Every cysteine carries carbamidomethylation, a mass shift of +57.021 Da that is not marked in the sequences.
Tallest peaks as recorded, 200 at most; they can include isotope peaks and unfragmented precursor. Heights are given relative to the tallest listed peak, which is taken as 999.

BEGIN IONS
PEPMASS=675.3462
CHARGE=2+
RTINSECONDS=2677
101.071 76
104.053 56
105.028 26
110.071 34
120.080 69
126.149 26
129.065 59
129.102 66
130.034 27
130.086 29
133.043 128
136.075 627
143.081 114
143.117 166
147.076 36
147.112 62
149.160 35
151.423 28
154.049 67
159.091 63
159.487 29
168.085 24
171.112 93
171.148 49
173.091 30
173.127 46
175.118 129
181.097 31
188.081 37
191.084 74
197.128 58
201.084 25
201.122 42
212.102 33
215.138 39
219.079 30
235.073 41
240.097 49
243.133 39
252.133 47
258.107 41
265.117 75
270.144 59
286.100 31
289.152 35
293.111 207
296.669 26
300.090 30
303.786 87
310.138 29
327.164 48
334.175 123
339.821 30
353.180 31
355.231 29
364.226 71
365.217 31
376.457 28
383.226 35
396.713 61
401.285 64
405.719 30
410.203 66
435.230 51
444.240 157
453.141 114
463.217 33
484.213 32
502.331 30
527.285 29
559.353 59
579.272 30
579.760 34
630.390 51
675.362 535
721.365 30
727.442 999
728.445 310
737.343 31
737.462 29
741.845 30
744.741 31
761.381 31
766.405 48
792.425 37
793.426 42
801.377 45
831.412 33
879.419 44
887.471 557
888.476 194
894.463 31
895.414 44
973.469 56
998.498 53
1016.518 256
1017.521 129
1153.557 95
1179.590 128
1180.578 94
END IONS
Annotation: internal AG-CO 101.071, internal AG 129.065, Imm-C(cam) 133.043, Imm-Y 136.075, a2 143.117, b2 171.112, y1 175.118, internal TI-H2O 197.128, internal TI 215.138, internal YE-CO 265.117, internal YE 293.111, internal PAGT 327.164, b3 334.175, y7^2+ 364.226, y3 401.285, y8-H2O^2+ 435.230, y8^2+ 444.240, internal YEC 453.141, b4 463.217, y4 502.331, y5 559.353, y6 630.390, y7 727.442, y7 13C 728.445, y8 887.471, y8 13C 888.476, y9-H2O 998.498, y9 1016.518, y9 13C 1017.521
Best hit: GIYECPAGTILR - very strong
PTMs: only the fixed ones | Theoretical neutral mass: 1348.6809 Da | Error: -2.3 ppm | From protein: Argininosuccinate synthase (LOC116307086, A0A6P8J0R4) | Location: 291-302 | Order not fixed by the main ion series: G1-I2

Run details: Taxonomy: Actinia fragacea. Protein cleavage by trypsin. Recorded with HCD fragmentation (instrument: Q Exactive HF).